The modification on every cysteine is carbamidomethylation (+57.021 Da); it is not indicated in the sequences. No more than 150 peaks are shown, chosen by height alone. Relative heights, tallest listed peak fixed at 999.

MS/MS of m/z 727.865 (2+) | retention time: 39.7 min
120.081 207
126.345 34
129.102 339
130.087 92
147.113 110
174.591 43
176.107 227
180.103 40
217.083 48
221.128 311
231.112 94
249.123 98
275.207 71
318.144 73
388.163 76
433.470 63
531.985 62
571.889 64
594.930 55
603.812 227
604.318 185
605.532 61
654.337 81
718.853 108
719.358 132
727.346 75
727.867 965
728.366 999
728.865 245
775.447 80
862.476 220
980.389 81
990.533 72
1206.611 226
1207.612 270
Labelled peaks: 147.113 y1 +K, 275.207 y2 +K, 775.447 y6, 862.476 y7 +S, 990.533 y8 +Q, 1206.611 y10 +SE, 603.812 y10^2, 654.337 y11^2 +T, 249.123 b2 +FT, 129.102 y1-18, 130.087 y1-17, 231.112 b2-18, 318.144 b3-18, 221.128 a2, 718.853 p-18^2, 719.358 p-17^2, 727.867 p^2, 217.083 int(SE), 388.163 int(SHY), 120.081 F immonium, 604.318 y10^2 iso1, 728.366 p^2 iso1, 728.865 p^2 iso2, 1207.612 y10 iso1
Call: FTSEQSHYSIKK, 99%
Modified residues: none | Chemical formula: C65H99N17O21 | Taxon: Homo sapiens | Observed mass: 1453.715 Da | Residues whose order the peaks leave open: S3-E4, H7-I10

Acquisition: The biological material was derived from Homo sapiens. Fragment ions were generated by HCD.